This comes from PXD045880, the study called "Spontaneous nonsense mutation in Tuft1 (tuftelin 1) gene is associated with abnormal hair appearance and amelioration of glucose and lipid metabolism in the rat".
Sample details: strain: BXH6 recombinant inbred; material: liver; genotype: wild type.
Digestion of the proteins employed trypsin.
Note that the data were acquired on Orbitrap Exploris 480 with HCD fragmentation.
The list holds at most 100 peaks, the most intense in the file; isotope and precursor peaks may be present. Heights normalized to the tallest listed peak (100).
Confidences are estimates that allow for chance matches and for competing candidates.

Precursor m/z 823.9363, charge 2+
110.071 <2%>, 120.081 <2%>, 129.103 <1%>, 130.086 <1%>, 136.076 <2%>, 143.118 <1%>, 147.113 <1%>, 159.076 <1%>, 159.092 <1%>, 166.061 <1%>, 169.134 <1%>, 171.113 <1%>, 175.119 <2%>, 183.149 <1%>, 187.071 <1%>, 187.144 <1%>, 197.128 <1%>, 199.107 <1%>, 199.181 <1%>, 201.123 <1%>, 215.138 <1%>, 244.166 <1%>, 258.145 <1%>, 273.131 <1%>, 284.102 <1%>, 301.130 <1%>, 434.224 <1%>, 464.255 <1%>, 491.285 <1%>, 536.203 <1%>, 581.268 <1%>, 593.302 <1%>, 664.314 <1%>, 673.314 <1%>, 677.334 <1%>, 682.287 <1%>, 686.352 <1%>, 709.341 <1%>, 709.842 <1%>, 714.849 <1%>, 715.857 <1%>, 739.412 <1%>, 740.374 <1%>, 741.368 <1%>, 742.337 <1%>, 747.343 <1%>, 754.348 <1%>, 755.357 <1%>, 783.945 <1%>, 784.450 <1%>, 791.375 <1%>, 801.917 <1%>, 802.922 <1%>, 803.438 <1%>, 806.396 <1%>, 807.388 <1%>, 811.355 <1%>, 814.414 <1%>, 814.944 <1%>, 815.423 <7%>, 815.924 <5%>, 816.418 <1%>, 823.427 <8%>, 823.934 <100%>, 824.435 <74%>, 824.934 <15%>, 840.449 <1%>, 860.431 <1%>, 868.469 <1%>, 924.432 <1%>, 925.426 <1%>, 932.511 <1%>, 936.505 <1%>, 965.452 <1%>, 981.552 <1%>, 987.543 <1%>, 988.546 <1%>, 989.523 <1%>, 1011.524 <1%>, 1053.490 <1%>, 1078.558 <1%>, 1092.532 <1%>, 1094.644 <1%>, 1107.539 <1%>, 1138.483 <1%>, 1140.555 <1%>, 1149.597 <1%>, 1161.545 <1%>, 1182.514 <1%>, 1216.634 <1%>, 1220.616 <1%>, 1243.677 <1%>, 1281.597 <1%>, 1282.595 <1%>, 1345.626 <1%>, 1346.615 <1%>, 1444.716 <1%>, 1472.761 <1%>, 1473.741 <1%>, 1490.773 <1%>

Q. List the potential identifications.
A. RVNQAIWLLC(+45.99)TGAR (99%)

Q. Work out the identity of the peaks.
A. 175.12 y1, 965.45 y8, 1078.56 y9, 1149.60 y10, 1490.77 y13, 868.47 b7, 981.55 b8, 491.29 b8++, 1094.64 b9, 1472.76 b13, 536.20 y5-NH3, 1473.74 y13-NH3, 814.94 parent-H2O++, 815.42 parent-NH3++, 823.93 parent++, 159.09 imm W, 815.92 parent-NH3++ 13C, 816.42 parent-NH3++ 13C2, 824.44 parent++ 13C, 824.93 parent++ 13C2

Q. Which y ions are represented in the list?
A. y1, y8, y9, y10 and y13.

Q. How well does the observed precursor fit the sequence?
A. Calc. m/z 823.9345, error +2.2 ppm.